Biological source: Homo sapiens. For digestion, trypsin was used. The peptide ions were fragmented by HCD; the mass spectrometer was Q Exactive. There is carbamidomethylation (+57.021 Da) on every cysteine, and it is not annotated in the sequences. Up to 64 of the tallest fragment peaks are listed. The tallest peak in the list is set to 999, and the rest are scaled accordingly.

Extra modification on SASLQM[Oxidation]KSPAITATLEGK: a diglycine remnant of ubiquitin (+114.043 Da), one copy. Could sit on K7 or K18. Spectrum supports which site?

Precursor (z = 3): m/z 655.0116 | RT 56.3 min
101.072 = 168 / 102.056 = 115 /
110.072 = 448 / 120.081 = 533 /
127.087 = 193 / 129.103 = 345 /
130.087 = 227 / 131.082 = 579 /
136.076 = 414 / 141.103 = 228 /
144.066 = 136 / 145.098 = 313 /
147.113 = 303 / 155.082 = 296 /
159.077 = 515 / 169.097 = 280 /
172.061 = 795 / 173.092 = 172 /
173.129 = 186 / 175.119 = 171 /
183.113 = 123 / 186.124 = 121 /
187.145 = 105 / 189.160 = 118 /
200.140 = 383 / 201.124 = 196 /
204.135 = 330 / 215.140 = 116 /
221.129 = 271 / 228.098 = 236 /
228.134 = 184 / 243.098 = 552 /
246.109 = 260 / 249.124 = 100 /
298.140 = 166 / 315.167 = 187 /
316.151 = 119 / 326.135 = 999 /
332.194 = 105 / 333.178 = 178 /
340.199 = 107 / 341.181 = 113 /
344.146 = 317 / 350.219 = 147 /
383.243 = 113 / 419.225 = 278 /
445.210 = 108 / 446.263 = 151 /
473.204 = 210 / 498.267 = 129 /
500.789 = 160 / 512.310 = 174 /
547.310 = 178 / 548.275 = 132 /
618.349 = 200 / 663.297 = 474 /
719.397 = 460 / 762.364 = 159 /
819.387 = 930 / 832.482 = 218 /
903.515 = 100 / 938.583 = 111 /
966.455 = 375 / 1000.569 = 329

Site: K7. Peptide: SASLQM[Oxidation]K[GG]SPAITATLEGK. y2 at 204.135, y7 at 719.397 and y10 at 1000.569: consistent with K7, not with K18.

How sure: 99%
Identified fragments: 101.072 = immonium Q | 102.056 = immonium E | 129.103 = y1-H2O | 130.087 = y1-NH3 | 131.082 = a2 | 147.113 = y1 | 159.077 = b2 | 186.124 = y2-H2O | 204.135 = y2 | 228.098 = b3-H2O | 246.109 = b3 | 315.167 = y3-H2O | 316.151 = y3-NH3 | 333.178 = y3 | 341.181 = b4-H2O | 446.263 = y4 | 498.267 = int. K[GG]SPA | 500.789 = y10²⁺ | 547.310 = y5 | 618.349 = y6 | 719.397 = y7 | 832.482 = y8 | 903.515 = y9 | 1000.569 = y10